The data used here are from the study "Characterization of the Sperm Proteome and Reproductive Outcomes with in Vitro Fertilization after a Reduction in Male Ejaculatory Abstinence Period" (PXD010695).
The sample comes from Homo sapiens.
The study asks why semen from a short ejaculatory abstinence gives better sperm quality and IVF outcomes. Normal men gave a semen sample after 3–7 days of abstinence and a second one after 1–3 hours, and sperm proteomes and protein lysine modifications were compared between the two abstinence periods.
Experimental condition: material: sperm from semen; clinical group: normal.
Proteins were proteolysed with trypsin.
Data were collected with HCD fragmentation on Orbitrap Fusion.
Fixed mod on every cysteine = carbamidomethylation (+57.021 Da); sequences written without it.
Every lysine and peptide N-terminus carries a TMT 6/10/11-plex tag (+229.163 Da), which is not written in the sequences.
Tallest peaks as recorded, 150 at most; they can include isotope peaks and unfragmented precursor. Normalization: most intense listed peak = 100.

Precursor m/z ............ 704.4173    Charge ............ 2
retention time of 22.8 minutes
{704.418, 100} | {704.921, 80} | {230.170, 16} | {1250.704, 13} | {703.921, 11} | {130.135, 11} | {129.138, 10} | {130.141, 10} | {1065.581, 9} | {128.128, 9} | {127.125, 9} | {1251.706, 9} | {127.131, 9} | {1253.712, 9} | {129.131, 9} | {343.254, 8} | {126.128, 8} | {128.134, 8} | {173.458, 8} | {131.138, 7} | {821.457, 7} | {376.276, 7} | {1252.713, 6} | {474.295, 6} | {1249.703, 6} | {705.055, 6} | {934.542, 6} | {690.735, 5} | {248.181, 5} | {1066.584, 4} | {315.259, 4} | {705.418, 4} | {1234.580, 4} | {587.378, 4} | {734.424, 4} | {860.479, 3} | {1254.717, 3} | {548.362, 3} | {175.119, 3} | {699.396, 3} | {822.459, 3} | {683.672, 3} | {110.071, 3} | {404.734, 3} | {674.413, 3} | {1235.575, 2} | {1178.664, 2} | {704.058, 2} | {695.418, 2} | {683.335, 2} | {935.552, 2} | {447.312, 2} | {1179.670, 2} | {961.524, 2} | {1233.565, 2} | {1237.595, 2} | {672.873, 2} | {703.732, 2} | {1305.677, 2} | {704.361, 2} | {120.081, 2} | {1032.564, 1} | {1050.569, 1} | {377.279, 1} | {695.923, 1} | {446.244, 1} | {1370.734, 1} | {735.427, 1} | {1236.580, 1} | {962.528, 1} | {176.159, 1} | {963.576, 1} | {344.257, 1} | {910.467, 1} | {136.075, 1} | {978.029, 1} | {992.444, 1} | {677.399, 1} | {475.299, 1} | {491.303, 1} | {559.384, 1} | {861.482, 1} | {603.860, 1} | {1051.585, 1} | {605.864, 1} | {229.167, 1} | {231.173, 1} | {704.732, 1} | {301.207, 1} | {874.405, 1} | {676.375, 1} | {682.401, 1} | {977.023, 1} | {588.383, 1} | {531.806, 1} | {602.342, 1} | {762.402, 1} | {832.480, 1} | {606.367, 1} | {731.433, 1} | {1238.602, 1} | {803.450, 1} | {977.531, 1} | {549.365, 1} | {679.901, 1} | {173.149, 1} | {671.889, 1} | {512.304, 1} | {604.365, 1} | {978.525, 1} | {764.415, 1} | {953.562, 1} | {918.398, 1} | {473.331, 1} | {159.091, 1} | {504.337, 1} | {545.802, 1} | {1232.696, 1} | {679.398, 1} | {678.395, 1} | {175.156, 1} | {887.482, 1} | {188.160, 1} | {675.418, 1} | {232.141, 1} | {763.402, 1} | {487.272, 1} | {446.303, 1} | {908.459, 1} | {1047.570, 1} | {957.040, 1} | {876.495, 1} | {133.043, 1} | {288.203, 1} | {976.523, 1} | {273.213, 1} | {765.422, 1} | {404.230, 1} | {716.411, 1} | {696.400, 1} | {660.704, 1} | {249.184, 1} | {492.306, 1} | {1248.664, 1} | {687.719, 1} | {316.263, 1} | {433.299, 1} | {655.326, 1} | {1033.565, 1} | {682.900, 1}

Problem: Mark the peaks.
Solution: 126.128 tag reporter, 127.125 tag reporter, 127.131 tag reporter, 128.128 tag reporter, 128.134 tag reporter, 129.131 tag reporter, 129.138 tag reporter, 130.135 tag reporter, 130.141 tag reporter, 131.138 tag reporter, 230.170 cleaved tag, 231.173 cleaved tag isotope, 315.259 a1, 316.263 a1 isotope, 343.254 b1, 344.257 b1 isotope, 376.276 y1, 377.279 y1 isotope, 446.303 a2, 447.312 y2, 474.295 b2, 475.299 b2 isotope, 548.362 y3, 549.365 y3 isotope, 559.384 a3, 587.378 b3, 588.383 b3 isotope, 674.413 b4, 675.418 b4 isotope, 677.399 y4, 695.418 precursor-H2O^2+, 695.923 precursor-H2O^2+ isotope, 704.418 precursor^2+, 704.921 precursor^2+ isotope, 705.418 precursor^2+ 2nd isotope, 716.411 y5-H2O, 731.433 b5, 734.424 y5, 735.427 y5 isotope, 803.450 y6-H2O, 821.457 y6, 822.459 y6 isotope, 832.480 a6, 860.479 b6, 861.482 b6 isotope, 934.542 y7, 935.552 y7 isotope, 961.524 b7, 962.528 b7 isotope, 1032.564 b8, 1033.565 b8 isotope, 1047.570 y8-H2O, 1065.581 y8, 1066.584 y8 isotope

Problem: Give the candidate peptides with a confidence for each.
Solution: IMLSGETAK
Assignment confidence: confident

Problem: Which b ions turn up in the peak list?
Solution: b1, b2, b3, b4, b5, b6, b7 and b8.

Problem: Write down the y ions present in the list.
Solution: y1, y2, y3, y4, y5, y6, y7 and y8.

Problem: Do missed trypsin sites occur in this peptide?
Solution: Missed sites: 0.

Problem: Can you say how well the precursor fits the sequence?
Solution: theoretical_mz=704.4177; error=-0.6 ppm.